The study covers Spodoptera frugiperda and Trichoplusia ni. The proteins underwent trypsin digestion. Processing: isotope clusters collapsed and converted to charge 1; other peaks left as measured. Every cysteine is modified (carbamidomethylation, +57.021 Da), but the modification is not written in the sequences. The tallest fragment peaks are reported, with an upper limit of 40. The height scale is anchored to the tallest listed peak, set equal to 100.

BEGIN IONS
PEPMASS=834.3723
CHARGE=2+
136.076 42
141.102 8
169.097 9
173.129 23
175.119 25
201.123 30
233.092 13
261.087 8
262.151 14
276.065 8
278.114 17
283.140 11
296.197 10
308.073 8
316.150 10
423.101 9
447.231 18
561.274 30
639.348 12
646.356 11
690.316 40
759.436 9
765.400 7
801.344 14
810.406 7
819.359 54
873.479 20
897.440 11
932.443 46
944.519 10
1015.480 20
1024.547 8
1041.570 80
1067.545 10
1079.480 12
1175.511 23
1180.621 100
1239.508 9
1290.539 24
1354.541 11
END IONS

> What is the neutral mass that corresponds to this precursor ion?
From (m/z − 1.00728) × 2 we get 1666.730 Da.

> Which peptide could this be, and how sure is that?
LSLDCM[+15.9949]LEENGQSR (0.99)

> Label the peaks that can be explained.
173.129	a2
175.119	y1
201.123	b2
262.151	y2
276.065	internal DC
296.197	b3-H2O
308.073	internal CM[+15.9949]
316.150	internal SLD
423.101	internal DCM[+15.9949]
447.231	y4
561.274	y5
690.316	y6
801.344	y7-H2O
819.359	y7
932.443	y8
1015.480	y9-CH4SO
1079.480	y9
1175.511	y10-CH4SO
1239.508	y10
1290.539	y11-CH4SO
1354.541	y11

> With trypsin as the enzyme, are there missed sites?
No site was missed.

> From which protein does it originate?
SFRICE_010949 (LOC118282395, A0A2H1V995, Spodoptera frugiperda), residues 123 to 136.

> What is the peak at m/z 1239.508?
The m/z 1239.508 peak is y10, meaning the last 10 residues (CMLEENGQSR), charge 1+.